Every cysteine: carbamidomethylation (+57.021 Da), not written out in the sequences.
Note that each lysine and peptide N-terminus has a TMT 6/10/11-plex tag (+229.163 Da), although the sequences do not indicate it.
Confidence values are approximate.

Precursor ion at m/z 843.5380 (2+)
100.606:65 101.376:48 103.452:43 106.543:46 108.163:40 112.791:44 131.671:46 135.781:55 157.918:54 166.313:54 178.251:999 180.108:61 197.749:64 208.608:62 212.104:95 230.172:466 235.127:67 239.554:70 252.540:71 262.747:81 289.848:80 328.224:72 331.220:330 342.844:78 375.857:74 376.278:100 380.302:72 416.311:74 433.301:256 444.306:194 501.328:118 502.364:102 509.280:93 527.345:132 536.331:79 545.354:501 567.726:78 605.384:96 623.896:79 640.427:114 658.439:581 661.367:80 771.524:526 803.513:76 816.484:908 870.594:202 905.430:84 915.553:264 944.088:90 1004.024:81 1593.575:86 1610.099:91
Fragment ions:
212.10: internal PN
230.17: intact tag
328.22: internal ITL
331.22: b1+
376.28: y1+
416.31: a2+
433.30: y2+
444.31: b2+
527.35: b3-H2O+
545.35: b3+
605.38: y4+
640.43: b4-H2O+
658.44: b4+
771.52: b5+
816.48: y6+
870.59: b6+
915.55: y7+
Peptide matches:
1. TITLIVPNTAGK, 0.99
Calculated monoisotopic mass: 1685.0493 Da
Intensity explained: 59%
Bonds covered: 9 of 11
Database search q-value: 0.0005
Protein's organism: Desulfitobacterium hafniense
Measured neutral mass: 1685.061 Da
Stretches of unproven order: P7-N8, T9-A10

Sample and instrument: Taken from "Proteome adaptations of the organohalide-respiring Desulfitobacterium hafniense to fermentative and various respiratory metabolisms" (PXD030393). The analysed material came from Desulfitobacterium hafniense DCB-2. Experimental condition: strain: DCB-2; material: cells; extract: OFF-Gel peptide fraction; fraction: 12. Protein digestion was performed with trypsin. Acquired on Orbitrap Fusion Lumos with HCD.